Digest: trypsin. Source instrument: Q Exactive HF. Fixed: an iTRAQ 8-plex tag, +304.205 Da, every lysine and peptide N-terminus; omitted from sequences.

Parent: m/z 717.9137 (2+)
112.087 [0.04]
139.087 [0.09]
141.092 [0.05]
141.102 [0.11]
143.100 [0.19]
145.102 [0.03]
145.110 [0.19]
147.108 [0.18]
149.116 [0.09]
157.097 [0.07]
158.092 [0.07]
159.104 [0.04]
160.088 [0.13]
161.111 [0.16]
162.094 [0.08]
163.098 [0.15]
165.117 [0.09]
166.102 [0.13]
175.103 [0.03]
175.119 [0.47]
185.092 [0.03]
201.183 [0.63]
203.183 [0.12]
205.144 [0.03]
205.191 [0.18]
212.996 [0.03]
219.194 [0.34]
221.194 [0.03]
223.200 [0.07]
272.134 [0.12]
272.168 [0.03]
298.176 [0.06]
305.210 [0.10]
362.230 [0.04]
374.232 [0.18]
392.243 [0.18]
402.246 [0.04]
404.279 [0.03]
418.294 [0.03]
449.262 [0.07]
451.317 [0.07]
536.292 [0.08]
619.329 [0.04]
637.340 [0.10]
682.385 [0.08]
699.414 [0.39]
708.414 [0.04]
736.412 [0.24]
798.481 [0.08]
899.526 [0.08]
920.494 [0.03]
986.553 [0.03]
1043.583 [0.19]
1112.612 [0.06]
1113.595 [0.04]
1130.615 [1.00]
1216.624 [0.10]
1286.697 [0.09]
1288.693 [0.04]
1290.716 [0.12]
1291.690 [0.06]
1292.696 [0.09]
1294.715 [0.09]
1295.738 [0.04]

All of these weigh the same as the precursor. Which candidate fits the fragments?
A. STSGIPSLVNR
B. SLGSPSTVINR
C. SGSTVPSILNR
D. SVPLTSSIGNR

Candidate C.

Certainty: very strong, 99%
Marked peaks: 112.09 imm(R-NH3), 158.09 y1-NH3+, 175.12 y1+, 272.13 y2-NH3+, 298.18 internal TVP, 305.21 tag ion, 392.24 b1+, 402.25 y3+, 449.26 b2+, 536.29 b3+, 619.33 b4-H2O+, 637.34 b4+, 682.39 y6-NH3+, 699.41 y6+, 708.41 a5+, 736.41 b5+, 798.48 y7+, 899.53 y8+, 920.49 b7+, 986.55 y9+, 1043.58 y10+